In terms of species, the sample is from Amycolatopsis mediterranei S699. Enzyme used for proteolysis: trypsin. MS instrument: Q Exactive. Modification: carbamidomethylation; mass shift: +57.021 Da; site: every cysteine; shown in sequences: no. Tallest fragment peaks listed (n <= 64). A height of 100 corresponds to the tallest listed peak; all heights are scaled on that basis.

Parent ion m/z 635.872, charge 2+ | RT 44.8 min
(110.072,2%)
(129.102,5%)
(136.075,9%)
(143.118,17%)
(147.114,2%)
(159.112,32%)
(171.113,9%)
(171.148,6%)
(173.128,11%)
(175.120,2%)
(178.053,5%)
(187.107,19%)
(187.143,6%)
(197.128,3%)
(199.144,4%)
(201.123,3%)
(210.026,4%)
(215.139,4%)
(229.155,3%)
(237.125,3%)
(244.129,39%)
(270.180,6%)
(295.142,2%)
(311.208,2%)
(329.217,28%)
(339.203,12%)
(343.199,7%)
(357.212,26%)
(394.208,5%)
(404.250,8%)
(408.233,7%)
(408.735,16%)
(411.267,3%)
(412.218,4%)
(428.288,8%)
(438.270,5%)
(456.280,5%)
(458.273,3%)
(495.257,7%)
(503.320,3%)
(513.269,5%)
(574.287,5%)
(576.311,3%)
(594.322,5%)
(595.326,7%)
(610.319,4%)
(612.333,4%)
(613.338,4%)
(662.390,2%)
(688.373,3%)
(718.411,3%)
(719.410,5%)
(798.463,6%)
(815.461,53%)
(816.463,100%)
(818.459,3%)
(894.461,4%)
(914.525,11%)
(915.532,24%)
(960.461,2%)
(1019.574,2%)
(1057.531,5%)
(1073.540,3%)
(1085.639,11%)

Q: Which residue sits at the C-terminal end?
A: Lysine, written K.

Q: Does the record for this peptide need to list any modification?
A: No modification to report.

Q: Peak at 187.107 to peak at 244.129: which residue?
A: A gap of 57.022 fits glycine (G), residue mass 57.021.

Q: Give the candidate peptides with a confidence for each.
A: SVGIVPGGTVTVGK
Certainty: 99%
Alternative assignments: none in contention

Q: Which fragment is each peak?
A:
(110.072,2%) [?]
(129.102,5%) [y1-H2O]
(136.075,9%) [?]
(143.118,17%) [?]
(147.114,2%) [y1]
(159.112,32%) [a2]
(171.113,9%) [?]
(171.148,6%) [?]
(173.128,11%) [?]
(175.120,2%) [?]
(178.053,5%) [?]
(187.107,19%) [b2]
(187.143,6%) [?]
(197.128,3%) [?]
(199.144,4%) [?]
(201.123,3%) [?]
(210.026,4%) [?]
(215.139,4%) [?]
(229.155,3%) [?]
(237.125,3%) [?]
(244.129,39%) [b3]
(270.180,6%) [VGI internal]
(295.142,2%) [?]
(311.208,2%) [?]
(329.217,28%) [a4]
(339.203,12%) [b4-H2O]
(343.199,7%) [?]
(357.212,26%) [b4]
(394.208,5%) [?]
(404.250,8%) [y4]
(408.233,7%) [y9²⁺]
(408.735,16%) [?]
(411.267,3%) [?]
(412.218,4%) [PGGTV internal]
(428.288,8%) [a5]
(438.270,5%) [b5-H2O]
(456.280,5%) [b5]
(458.273,3%) [?]
(495.257,7%) [?]
(503.320,3%) [y5]
(513.269,5%) [PGGTVT internal]
(574.287,5%) [?]
(576.311,3%) [?]
(594.322,5%) [?]
(595.326,7%) [?]
(610.319,4%) [?]
(612.333,4%) [?]
(613.338,4%) [?]
(662.390,2%) [?]
(688.373,3%) [?]
(718.411,3%) [y8]
(719.410,5%) [?]
(798.463,6%) [?]
(815.461,53%) [y9]
(816.463,100%) [?]
(818.459,3%) [?]
(894.461,4%) [?]
(914.525,11%) [y10]
(915.532,24%) [?]
(960.461,2%) [?]
(1019.574,2%) [?]
(1057.531,5%) [?]
(1073.540,3%) [?]
(1085.639,11%) [?]

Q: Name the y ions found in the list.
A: y1, y4, y5, y8, y9 and y10.

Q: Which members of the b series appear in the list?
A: b2, b3, b4 and b5.